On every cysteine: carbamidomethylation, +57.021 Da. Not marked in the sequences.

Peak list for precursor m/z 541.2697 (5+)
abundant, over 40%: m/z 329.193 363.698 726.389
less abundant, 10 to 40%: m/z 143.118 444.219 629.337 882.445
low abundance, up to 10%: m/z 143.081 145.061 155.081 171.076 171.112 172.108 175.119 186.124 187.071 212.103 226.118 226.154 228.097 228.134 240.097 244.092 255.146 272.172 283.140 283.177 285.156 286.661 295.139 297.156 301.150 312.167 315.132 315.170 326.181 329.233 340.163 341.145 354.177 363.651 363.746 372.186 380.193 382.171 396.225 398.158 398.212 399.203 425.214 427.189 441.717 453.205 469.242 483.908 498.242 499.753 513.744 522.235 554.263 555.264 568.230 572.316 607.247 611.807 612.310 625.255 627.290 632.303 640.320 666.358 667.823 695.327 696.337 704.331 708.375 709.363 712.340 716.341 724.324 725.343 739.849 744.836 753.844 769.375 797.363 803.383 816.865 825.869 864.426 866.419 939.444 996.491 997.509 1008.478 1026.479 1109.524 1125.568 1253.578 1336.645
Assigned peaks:
* 175.119 = y1 +R
* 572.316 = y6
* 286.661 = y6 2+
* 629.337 = y7 +G
* 315.170 = y7 2+
* 726.389 = y8 +P
* 363.698 = y8 2+
* 708.375 = y16 2+
* 398.212 = y4-H2O
* 612.310 = y7-NH3
* 709.363 = y8-NH3
* 145.061 = a2
* 212.103 = GPG internal
* 226.118 = PGA internal
* 283.140 = GPGA internal
* 380.193 = PGAGP internal
Ranked matches:
1. DGVERCSCPLLPPRGPGAGPGVGGPSR [toss-up]
Observed mass: 2701.312 Da

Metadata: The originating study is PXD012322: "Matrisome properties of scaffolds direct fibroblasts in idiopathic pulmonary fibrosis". The sample is from Homo sapiens. The sample: clinical group: healthy. Proteolytic enzyme: trypsin. Instrument and fragmentation method: Q Exactive, HCD.